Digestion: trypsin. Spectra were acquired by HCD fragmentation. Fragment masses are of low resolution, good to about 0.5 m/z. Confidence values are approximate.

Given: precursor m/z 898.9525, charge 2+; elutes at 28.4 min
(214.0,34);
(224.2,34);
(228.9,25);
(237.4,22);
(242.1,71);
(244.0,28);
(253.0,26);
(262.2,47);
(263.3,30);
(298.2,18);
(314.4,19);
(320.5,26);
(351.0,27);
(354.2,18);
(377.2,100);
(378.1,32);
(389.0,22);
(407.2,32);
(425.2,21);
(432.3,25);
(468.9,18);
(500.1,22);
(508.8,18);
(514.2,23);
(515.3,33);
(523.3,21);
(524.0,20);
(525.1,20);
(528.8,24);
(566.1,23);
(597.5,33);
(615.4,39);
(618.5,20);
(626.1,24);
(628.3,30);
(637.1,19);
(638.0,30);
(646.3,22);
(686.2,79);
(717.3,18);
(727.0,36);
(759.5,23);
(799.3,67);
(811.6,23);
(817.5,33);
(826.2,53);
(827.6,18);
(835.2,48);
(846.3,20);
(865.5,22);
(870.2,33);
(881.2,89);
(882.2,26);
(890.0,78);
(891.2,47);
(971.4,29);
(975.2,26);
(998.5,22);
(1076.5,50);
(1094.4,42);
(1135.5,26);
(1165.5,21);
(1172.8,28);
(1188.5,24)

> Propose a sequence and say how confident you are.
QLLNGHYTAIATHDDK - secure

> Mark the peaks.
y2 = 262.2, y3 = 377.2, y4 = 514.2, y5 = 615.4, y6 = 686.2, y7 = 799.3, y8 = 870.2, y9 = 971.4, y15 2+ = 835.2, b2 = 242.1, b9 = 998.5, y2-H2O = 244.0, b2-H2O = 224.2, b6-NH3 = 646.3, b11-NH3 = 1165.5, a2 = 214.0, precursor-H2O 2+ = 890.0, y3 13C = 378.1

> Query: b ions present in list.
b2 and b9.